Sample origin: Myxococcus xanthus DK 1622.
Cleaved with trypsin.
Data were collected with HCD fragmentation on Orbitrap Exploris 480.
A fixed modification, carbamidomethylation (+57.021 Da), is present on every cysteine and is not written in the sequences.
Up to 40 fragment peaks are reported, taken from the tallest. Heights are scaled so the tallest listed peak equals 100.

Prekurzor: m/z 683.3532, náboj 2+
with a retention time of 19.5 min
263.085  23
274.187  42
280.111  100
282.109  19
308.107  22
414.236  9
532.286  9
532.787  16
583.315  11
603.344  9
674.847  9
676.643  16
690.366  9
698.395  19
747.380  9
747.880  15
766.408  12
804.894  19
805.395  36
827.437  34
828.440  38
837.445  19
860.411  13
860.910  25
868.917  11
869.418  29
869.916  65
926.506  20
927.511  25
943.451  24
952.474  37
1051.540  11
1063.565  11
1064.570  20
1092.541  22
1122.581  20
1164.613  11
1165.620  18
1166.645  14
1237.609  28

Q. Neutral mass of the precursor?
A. Applying (m/z − 1.00728) × 2 yields 1364.692 Da.

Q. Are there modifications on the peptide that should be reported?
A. No, nothing to report.

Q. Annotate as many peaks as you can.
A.
274.187  y2
603.344  y5
766.408  y6
837.445  y7
952.474  y8
1051.540  y9
1122.581  y10
1237.609  y11
414.236  b4
674.847  p-17^2+

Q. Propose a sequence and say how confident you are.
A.
1. KDAVDAYSLEVR (prob. 0.99)
Probable second peptide in the scan: CFEDDNVTHVEGGVNPVR (3+, m/z 681.98): b2 308.107, y7 698.395, y8 827.437, y9 926.506, y10 1063.565, y11 1164.613